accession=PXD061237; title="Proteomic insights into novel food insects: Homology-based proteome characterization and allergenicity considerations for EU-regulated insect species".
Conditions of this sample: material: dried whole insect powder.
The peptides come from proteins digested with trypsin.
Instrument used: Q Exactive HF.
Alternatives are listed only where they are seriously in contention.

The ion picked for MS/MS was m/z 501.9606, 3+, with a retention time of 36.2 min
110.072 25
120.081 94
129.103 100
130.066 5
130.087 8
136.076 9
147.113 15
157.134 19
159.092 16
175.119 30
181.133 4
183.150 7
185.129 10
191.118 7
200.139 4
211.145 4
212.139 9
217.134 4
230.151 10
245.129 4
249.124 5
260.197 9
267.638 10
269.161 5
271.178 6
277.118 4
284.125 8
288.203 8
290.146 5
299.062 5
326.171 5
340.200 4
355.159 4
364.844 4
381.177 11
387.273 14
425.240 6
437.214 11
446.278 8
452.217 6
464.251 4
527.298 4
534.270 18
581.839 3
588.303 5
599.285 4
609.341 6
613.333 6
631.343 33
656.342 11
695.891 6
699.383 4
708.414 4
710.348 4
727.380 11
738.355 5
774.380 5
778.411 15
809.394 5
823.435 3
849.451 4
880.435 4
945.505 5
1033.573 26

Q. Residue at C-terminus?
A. Lysine, i.e. K.

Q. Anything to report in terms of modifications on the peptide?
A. No modifications to list.

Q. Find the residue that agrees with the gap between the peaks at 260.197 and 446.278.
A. The match is tryptophan (W): gap 186.081, residue mass 186.079.

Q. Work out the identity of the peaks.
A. y1 +K 147.113, y2 +L 260.197, y3 +W 446.278, y4 +Y 609.341, y5 +V 708.414, y6 +D 823.435, y8 +PI 1033.573, y12++ 695.891, b2 +IA 185.129, y1-H2O 129.103, y1-NH3 130.087, a2 157.134, imm(Y) 136.076, imm(W) 159.092

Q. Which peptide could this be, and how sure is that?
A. IAGTKPIDVYWLK
Est. probability: 99%
Apparently also in the isolation window: NPILEHGDLHAAGFPFDR, charge 4, m/z 502.25; its peaks: y1 175.119, y2 290.146, y3 437.214, y4 534.270, y6 738.355, y7 809.394, y8 880.435